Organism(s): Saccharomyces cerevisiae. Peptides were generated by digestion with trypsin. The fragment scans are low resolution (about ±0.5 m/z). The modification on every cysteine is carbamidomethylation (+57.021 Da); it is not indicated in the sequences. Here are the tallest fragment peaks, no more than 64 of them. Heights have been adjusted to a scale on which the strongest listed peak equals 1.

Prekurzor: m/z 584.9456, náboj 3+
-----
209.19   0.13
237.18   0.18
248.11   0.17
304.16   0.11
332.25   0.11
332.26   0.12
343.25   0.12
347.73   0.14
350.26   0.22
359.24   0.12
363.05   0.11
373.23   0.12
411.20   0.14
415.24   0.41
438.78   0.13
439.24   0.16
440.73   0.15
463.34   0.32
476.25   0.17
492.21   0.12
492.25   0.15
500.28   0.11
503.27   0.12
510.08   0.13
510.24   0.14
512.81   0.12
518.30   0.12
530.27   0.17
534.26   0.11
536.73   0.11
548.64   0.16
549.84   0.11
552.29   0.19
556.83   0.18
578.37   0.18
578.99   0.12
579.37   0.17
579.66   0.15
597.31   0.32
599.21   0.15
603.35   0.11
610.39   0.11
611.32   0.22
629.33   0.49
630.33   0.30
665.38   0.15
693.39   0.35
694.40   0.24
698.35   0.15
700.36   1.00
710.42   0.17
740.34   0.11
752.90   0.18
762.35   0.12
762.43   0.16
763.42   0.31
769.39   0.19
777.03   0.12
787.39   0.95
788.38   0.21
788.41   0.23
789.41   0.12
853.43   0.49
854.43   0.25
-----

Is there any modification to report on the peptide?
Modifications to report: none.

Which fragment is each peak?
| m/z | ion |
|---|---|
| 415.24 | y4 |
| 530.27 | y5 |
| 629.33 | y6 |
| 700.36 | y7 |
| 787.39 | y8 |
| 237.18 | b2 |
| 350.26 | b3 |
| 463.34 | b4 |
| 578.37 | b5 |
| 693.39 | b6 |
| 853.43 | b7 |
| 611.32 | y6-H2O |
| 332.26 | b3-H2O |
| 209.19 | a2 |
| 665.38 | a6 |
| 788.38 | y8 isotope |
| 854.43 | b7 isotope |

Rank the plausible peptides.
HVLLDDCLSAVDSHTA [0.99]